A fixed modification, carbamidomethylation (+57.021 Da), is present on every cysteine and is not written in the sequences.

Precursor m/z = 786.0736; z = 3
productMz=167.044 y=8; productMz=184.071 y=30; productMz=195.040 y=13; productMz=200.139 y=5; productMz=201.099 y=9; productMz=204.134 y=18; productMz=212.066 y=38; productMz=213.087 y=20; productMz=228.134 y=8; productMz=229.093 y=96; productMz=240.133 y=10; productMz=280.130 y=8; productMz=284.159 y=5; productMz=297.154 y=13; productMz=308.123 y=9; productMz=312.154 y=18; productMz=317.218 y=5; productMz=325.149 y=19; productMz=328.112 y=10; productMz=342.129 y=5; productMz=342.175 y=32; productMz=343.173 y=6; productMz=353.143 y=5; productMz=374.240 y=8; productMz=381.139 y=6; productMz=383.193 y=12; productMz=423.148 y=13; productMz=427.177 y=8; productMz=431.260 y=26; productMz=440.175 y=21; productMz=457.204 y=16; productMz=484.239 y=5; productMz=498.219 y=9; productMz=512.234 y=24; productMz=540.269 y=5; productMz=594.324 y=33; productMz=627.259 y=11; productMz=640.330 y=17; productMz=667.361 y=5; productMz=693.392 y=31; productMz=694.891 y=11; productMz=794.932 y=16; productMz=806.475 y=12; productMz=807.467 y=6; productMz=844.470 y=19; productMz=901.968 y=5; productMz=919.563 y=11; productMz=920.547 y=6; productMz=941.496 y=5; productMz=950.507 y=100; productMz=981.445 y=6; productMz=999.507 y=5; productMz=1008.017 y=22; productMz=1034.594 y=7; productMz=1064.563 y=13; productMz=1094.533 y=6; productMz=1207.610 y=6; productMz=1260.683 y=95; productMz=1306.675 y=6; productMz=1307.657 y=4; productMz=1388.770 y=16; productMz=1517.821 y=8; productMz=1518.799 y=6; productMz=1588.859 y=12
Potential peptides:
1. NNLDPDVAEKPEDLIVYGGIGK (0.99)
Calculated mass: 2355.1958 Da | Protein: Urocanate hydratase (hutU, A0ABM5M2R1) | Measured neutral mass: 2355.199 Da | Residues whose order the peaks leave open: P5-D6, P11-E12, G21-K22
Identified fragments:
productMz=167.044 y=8 assignment=?; productMz=184.071 y=30 assignment=?; productMz=195.040 y=13 assignment=?; productMz=200.139 y=5 assignment=int. NL-CO; productMz=201.099 y=9 assignment=a2; productMz=204.134 y=18 assignment=y2; productMz=212.066 y=38 assignment=b2-NH3; productMz=213.087 y=20 assignment=int. DP; productMz=228.134 y=8 assignment=int. NL; productMz=229.093 y=96 assignment=b2; productMz=240.133 y=10 assignment=?; productMz=280.130 y=8 assignment=?; productMz=284.159 y=5 assignment=?; productMz=297.154 y=13 assignment=?; productMz=308.123 y=9 assignment=?; productMz=312.154 y=18 assignment=int. PDV; productMz=317.218 y=5 assignment=y3; productMz=325.149 y=19 assignment=b3-NH3; productMz=328.112 y=10 assignment=int. DPD; productMz=342.129 y=5 assignment=int. PED; productMz=342.175 y=32 assignment=b3; productMz=343.173 y=6 assignment=?; productMz=353.143 y=5 assignment=?; productMz=374.240 y=8 assignment=y4; productMz=381.139 y=6 assignment=?; productMz=383.193 y=12 assignment=int. PDVA; productMz=423.148 y=13 assignment=?; productMz=427.177 y=8 assignment=?; productMz=431.260 y=26 assignment=y5; productMz=440.175 y=21 assignment=b4-NH3; productMz=457.204 y=16 assignment=b4; productMz=484.239 y=5 assignment=int. EKPE; productMz=498.219 y=9 assignment=?; productMz=512.234 y=24 assignment=int. PDVAE; productMz=540.269 y=5 assignment=?; productMz=594.324 y=33 assignment=y6; productMz=627.259 y=11 assignment=?; productMz=640.330 y=17 assignment=int. PDVAEK; productMz=667.361 y=5 assignment=int. PEDLIV; productMz=693.392 y=31 assignment=y7; productMz=694.891 y=11 assignment=y13²⁺; productMz=794.932 y=16 assignment=y15²⁺; productMz=806.475 y=12 assignment=y8; productMz=807.467 y=6 assignment=?; productMz=844.470 y=19 assignment=y16²⁺; productMz=901.968 y=5 assignment=?; productMz=919.563 y=11 assignment=y9; productMz=920.547 y=6 assignment=?; productMz=941.496 y=5 assignment=y18-H2O²⁺; productMz=950.507 y=100 assignment=y18²⁺; productMz=981.445 y=6 assignment=?; productMz=999.507 y=5 assignment=y19-NH3²⁺; productMz=1008.017 y=22 assignment=y19²⁺; productMz=1034.594 y=7 assignment=y10; productMz=1064.563 y=13 assignment=y20²⁺; productMz=1094.533 y=6 assignment=?; productMz=1207.610 y=6 assignment=?; productMz=1260.683 y=95 assignment=y12; productMz=1306.675 y=6 assignment=?; productMz=1307.657 y=4 assignment=?; productMz=1388.770 y=16 assignment=y13; productMz=1517.821 y=8 assignment=y14; productMz=1518.799 y=6 assignment=?; productMz=1588.859 y=12 assignment=y15

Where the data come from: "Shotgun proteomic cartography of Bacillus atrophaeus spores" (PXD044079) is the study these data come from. The sample was obtained from Bacillus atrophaeus ATCC 9372. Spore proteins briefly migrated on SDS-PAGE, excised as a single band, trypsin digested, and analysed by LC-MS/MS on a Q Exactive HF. Conditions of this sample: strain: ATCC 9372; material: spores; extract: SDS-PAGE single band, trypsin digest. Cleavage enzyme: trypsin. The measurements were made on Q Exactive HF.